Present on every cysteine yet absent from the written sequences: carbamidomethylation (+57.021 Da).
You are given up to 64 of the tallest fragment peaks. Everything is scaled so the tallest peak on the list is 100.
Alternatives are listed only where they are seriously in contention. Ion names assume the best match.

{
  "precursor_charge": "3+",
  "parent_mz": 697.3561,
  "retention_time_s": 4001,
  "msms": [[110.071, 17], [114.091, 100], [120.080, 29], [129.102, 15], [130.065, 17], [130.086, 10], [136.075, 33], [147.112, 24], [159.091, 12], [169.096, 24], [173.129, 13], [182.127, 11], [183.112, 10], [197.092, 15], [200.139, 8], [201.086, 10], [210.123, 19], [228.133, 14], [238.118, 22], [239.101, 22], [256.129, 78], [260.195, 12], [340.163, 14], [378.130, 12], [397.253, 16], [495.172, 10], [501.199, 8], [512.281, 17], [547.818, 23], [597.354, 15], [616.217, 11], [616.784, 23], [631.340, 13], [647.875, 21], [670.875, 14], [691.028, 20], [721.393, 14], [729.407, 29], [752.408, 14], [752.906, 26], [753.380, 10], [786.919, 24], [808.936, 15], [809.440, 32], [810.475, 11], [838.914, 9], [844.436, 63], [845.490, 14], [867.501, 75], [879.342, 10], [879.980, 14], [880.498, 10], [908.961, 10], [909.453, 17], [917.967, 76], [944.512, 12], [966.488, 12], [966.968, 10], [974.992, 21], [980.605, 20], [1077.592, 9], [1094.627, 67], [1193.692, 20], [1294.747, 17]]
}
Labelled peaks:
110.07: Imm-H
114.09: a1
120.08: Imm-F
129.10: y1-H2O
130.09: y1-NH3
136.08: Imm-Y
147.11: y1
228.13: a2
238.12: b2-H2O
239.10: b2-NH3
256.13: b2
260.20: y2
378.13: internal FDD
397.25: y3
495.17: internal DDYT
501.20: b4-NH3
512.28: y4
547.82: y10^2
597.35: y11^2
616.22: b5-NH3
647.88: y12^2
729.41: y13^2
786.92: y14^2
810.48: y7
844.44: y15^2
867.50: y8
879.34: b7-H2O
908.96: y16-H2O^2
909.45: y16-NH3^2
917.97: y16^2
974.99: y17^2
1077.59: y10-NH3
1094.63: y10
1193.69: y11
1294.75: y12
First choice: [Acetyl]-VNFDDYTVNLGGLKDHIK
Confidence in the match: near certain
Theoretical neutral mass: 2089.0480 Da
Precursor mass error: -0.7 ppm
Bond coverage: 14 of 17
Source protein: Glutamine--fructose-6-phosphate aminotransferase [isomerizing] 1 (GFPT1, Q06210)
Species: Homo sapiens
Order not fixed by the main ion series: N9-L10, G12-K14

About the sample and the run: The sample under study is from Homo sapiens. enzyme=trypsin. These are HCD spectra.